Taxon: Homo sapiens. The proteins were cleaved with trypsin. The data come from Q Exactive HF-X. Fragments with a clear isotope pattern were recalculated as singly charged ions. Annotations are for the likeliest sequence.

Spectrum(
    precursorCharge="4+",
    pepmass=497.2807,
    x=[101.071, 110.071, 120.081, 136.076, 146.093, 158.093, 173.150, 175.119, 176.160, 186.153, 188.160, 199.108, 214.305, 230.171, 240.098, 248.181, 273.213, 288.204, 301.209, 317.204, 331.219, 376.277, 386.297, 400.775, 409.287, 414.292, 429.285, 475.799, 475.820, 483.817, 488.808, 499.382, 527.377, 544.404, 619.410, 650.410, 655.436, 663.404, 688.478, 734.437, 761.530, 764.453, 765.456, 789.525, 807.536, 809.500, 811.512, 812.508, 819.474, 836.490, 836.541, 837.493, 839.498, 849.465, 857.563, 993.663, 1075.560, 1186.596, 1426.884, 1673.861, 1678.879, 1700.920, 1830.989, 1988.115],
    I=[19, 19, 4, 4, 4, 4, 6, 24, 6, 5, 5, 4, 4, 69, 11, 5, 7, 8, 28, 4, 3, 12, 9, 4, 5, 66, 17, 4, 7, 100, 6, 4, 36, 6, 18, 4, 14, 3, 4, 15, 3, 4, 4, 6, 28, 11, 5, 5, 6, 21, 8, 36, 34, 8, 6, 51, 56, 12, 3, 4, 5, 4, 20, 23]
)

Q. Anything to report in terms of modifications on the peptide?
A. Yes, as follows: a TMT 6/10/11-plex tag on the N-terminus and a TMT 6/10/11-plex tag on K12.

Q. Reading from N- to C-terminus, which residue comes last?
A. Arginine [R].

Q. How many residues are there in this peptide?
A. Residues: 13.

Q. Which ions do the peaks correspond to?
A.
175.119,y1+
619.410,y3+
734.437,y4+
849.465,y5+
1075.560,y7+
301.209,b1+
414.292,b2+
527.377,b3+
655.436,b4+
158.093,y1-NH3+
1186.596,y8-NH3+
273.213,a1+
386.297,a2+
499.382,a3+
101.071,immonium Q
230.171,intact tag

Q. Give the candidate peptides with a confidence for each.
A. (+229.16)-ALLQQQPEDDSK(+229.16)R
Assignment confidence: near certain, 99%

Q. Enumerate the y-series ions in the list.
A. y1, y3, y4, y5 and y7.

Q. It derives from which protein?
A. Signal recognition particle subunit SRP68 (SRP68, Q9UHB9), residues 405 to 417.

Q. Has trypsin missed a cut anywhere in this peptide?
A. Missed cleavage count: 1; located after K12.